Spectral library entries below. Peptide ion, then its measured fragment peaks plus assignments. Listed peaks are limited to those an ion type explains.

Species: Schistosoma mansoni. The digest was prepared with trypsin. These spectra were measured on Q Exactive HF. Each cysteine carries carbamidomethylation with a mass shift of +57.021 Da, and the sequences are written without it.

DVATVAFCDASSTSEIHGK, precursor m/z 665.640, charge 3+
143.118 42 internal VA-CO
147.113 40 y1
155.081 27 internal AT-H2O
171.113 23 internal VA
173.092 71 internal AT
173.128 94 internal TV-CO
183.113 24 internal TV-H2O
186.123 21 y2-H2O
187.107 999 a2
195.087 20 internal HG
201.123 130 internal TV
204.134 102 y2
215.102 435 b2
254.149 123 internal VAT-H2O
272.160 112 internal VAT
276.065 75 internal CD
286.139 89 b3
323.181 24 y3-H2O
341.192 286 y3
343.198 26 internal ATVA
347.102 38 internal CDA
369.177 172 b4-H2O
379.142 23 internal AFC
387.186 31 b4
423.132 54 internal FCD
437.251 54 y4-NH3
454.277 110 y4
468.245 44 b5-H2O
583.319 27 y5
670.350 107 y6
771.398 115 y7
858.430 246 y8
945.461 388 y9
1016.499 220 y10
1131.524 296 y11
1274.533 35 y12-NH3
1291.553 258 y12
1438.626 61 y13
P(correct): 99%

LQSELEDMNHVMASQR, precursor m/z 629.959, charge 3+
175.119 194 y1
225.123 159 b2-NH3
242.150 304 b2
330.164 55 internal SEL
358.161 59 internal LED
390.209 158 y3
461.247 239 y4
592.285 999 y5
659.288 55 y11++
691.354 557 y6
828.412 283 y7
925.427 64 y8-NH3
942.457 325 y8
1073.498 198 y9
1188.523 319 y10
1317.565 121 y11
1430.653 125 y12
P(correct): 99%

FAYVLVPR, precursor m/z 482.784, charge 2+
72.081 117 immonium V
86.097 355 immonium L/I
112.087 19 immonium R-NH3
120.081 931 immonium F
136.075 672 immonium Y
175.118 123 y1
185.165 40 internal VL-CO
191.118 375 a2
207.112 38 internal AY-CO
213.160 43 internal VL
219.113 280 b2
235.107 33 internal AY
235.143 215 internal YV-CO
255.145 213 y2-NH3
263.139 82 internal YV
272.171 230 y2
334.174 24 internal AYV
354.213 22 y3-NH3
371.239 163 y3
376.221 67 internal YVL
382.175 108 b3
583.391 681 y5
746.454 999 y6
817.493 232 y7
P(correct): 99%

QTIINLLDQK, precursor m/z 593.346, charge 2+
84.044 46 immonium Q-NH3
84.081 188 immonium K-NH3
86.097 999 immonium L/I
101.071 83 a1
129.102 197 y1-H2O
130.086 44 y1-NH3
147.112 124 y1
200.138 55 internal IN-CO
212.103 145 b2-H2O
215.138 42 internal TI
228.133 257 internal IN
230.113 43 b2
257.161 92 y2-H2O
258.144 209 y2-NH3
275.171 133 y2
341.218 118 internal IIN
390.197 188 y3
438.271 48 b4-H2O
503.282 114 y4
552.314 70 b5-H2O
616.367 80 y5
665.397 102 b6-H2O
713.384 75 y6-NH3
730.407 315 y6
843.493 188 y7
893.508 50 b8-H2O
P(correct): 99%

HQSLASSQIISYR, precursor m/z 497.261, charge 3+
110.071 230 immonium H
136.075 639 immonium Y
158.092 38 y1-NH3
175.119 243 y1
201.123 50 internal SL
216.097 79 internal QS
249.098 66 b2-NH3
266.124 195 b2
321.156 71 y2-NH3
335.146 28 b3-H2O
353.156 95 b3
408.188 49 y3-NH3
425.213 472 y3
448.230 64 b4-H2O
466.239 140 b4
509.284 44 a5
537.276 192 b5
538.298 999 y4
606.299 137 b6-H2O
624.308 426 b6
651.381 627 y5
693.329 46 b7-H2O
711.343 32 b7
762.413 153 y6-NH3
779.441 81 y6
821.389 131 b8-H2O
839.399 180 b8
P(correct): 99%

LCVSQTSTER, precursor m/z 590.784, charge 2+
86.097 295 immonium L/I
101.071 20 immonium Q
133.043 13 immonium C(cam)
158.092 15 y1-NH3
175.119 95 y1
216.098 11 internal SQ
232.111 82 internal CV-CO
246.127 58 a2
260.105 19 internal CV
274.121 263 b2
373.191 20 b3
492.241 67 y4
534.246 24 y9++
593.286 165 y5
704.321 30 y6-NH3
721.344 124 y6
790.368 40 y7-H2O
808.379 999 y7
889.432 30 y8-H2O
907.446 830 y8
1067.478 131 y9
P(correct): 99%